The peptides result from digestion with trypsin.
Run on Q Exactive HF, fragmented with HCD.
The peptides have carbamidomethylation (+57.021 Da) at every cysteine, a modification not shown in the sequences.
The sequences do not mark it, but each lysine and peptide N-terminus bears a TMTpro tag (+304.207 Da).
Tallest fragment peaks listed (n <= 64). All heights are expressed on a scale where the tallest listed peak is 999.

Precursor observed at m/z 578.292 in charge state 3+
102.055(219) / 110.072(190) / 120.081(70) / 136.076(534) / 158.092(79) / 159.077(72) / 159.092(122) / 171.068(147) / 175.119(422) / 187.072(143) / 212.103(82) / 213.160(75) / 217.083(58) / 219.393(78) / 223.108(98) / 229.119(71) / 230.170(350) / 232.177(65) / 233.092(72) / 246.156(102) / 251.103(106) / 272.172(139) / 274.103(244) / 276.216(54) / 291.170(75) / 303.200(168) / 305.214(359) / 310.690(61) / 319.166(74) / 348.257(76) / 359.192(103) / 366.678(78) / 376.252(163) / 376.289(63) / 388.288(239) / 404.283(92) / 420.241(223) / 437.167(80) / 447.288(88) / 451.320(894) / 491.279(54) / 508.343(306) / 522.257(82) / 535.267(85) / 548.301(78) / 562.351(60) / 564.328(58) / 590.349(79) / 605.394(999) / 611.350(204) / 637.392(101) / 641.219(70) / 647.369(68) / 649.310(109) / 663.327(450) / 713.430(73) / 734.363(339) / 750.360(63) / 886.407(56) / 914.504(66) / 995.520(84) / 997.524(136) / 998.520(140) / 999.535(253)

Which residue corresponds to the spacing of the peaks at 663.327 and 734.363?
The interval measures 71.036 and matches alanine (A), residue mass 71.037.

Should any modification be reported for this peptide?
The answer is no.

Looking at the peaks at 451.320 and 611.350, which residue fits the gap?
Peak-to-peak difference 160.030; matches cysteine (C) with carbamidomethylation, residue mass 160.031.

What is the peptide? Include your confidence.
1) DQDAIDCCK	90%

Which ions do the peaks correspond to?
305.21 [whole tag], 420.24 [b1], 451.32 [y1], 548.30 [b2], 611.35 [y2], 663.33 [b3], 734.36 [b4], 886.41 [y4]

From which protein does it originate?
(thale cress) hypothetical protein (AT9943_LOCUS8524, A0A7G2EHA6), residues 565 to 573; the same sequence is also encoded elsewhere (other genes: 3).

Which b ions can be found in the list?
b1, b2, b3 and b4.

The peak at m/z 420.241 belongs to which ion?
The peak at m/z 420.241 belongs to b1, i.e. the first residue (D), charge 1+.

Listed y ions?
y1, y2 and y4.